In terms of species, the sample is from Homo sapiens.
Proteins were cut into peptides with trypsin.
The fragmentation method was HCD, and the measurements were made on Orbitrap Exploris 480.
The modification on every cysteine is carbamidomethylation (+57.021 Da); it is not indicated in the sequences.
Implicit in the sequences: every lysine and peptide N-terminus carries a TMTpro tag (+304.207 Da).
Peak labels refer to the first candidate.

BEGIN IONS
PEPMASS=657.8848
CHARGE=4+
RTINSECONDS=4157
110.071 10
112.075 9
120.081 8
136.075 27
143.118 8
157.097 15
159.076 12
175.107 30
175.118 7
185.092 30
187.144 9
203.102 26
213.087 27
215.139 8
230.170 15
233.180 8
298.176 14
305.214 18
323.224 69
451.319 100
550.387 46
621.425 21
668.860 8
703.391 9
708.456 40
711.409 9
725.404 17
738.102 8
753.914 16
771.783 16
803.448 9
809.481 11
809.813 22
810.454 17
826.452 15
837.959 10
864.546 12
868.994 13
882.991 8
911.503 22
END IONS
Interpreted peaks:
  451.32 y1
  550.39 y2
  621.43 y3
  708.46 y4
  864.55 y6
  826.45 b13^2
  882.99 b14^2
  911.50 b15^2
  136.08 immonium Y
  305.21 whole tag
First choice: TTLTGLRPGTEYGIGVSAVK
Posterior probability: 0.90
Precursor mass error: -1.6 ppm; Intensity explained: 40%; Cleavages seen: 7 of 19; Protein match: Tenascin (TNC, P24821); Organism: Homo sapiens; Precursor neutral mass: 2627.510 Da; Residues whose order the peaks leave open: T1-G13